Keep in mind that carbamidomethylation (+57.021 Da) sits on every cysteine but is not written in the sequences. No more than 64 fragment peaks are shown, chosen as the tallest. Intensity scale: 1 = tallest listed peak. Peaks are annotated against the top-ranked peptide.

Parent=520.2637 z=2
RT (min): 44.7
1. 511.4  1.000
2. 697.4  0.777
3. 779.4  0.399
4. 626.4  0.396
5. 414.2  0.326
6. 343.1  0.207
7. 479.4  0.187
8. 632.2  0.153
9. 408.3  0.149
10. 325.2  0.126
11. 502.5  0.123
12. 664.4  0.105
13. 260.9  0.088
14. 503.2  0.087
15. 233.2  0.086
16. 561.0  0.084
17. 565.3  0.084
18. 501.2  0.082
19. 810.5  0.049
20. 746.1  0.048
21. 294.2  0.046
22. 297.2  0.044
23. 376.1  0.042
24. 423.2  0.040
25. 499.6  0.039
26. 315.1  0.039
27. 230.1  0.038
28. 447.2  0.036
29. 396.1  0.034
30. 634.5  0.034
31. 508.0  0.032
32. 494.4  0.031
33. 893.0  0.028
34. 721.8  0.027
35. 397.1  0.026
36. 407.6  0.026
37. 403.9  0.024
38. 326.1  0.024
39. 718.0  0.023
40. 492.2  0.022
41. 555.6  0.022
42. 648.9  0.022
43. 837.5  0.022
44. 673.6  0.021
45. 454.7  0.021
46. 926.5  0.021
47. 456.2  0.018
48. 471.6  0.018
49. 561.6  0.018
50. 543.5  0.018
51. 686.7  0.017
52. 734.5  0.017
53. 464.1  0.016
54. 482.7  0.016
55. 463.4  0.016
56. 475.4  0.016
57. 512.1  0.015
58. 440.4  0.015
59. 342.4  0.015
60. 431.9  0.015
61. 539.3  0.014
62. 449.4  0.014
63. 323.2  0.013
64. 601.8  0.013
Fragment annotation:
b2 230.1
y2 294.2
a3 315.1
b3-18 325.2
b3 343.1
b4-18 396.1
y3 408.3
b4 414.2
y4 479.4
precursor-18^2+ 511.4
y5 626.4
b6 632.2
y6 697.4
y7 810.5
Shortlist:
#1 [Formyl]-NSIAFANFK: 0.90
Formula: C48H70N12O14; Theoretical neutral mass: 1038.5134 Da; Mass error: -0.6 ppm; Share of listed intensity explained: 63%; Measured neutral mass: 1038.513 Da; Stretches of unproven order: N1-S2, F8-K9

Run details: Organism: Verticillium longisporum. The proteins underwent trypsin digestion. For these measurements the instrument was LTQ Orbitrap Velos and fragmentation was done by CID. Fragments were measured at unit resolution, so match them within 0.5 m/z.